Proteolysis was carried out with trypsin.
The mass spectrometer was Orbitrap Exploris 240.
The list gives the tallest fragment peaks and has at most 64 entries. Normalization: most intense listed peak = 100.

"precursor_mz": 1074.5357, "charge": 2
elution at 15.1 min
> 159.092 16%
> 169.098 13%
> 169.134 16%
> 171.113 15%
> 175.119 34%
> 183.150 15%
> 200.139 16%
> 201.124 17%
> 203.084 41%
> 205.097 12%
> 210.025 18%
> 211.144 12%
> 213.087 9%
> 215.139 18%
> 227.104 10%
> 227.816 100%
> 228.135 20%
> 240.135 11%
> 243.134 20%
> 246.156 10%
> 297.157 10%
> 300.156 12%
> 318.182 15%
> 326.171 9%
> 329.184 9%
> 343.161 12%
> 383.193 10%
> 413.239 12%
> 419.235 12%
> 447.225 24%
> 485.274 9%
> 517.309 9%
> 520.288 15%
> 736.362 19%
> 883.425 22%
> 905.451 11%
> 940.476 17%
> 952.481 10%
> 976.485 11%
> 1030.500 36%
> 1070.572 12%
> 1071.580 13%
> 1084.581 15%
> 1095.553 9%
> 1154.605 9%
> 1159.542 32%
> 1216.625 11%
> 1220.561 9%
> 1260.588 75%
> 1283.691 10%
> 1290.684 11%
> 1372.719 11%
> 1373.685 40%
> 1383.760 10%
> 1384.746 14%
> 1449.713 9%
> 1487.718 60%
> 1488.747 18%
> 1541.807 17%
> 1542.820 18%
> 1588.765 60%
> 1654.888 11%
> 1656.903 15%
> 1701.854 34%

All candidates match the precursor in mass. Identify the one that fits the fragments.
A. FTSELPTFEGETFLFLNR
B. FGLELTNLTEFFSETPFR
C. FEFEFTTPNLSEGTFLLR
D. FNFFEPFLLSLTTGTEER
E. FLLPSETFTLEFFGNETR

B, that is, FGLELTNLTEFFSETPFR. Tally of matched b and y ions: 1 for A, 15 for B, 1 for C, 1 for D and 1 for E.

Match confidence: 99%
Interpreted peaks:
- 175.119: y1+
- 205.097: b2+
- 300.156: internal GLE
- 318.182: b3+
- 329.184: internal LTN
- 413.239: internal GLEL
- 419.235: y3+
- 447.225: b4+
- 520.288: y4+
- 736.362: y6+
- 883.425: y7+
- 1030.500: y8+
- 1159.542: y9+
- 1260.588: y10+
- 1373.685: y11+
- 1487.718: y12+
- 1588.765: y13+
- 1701.854: y14+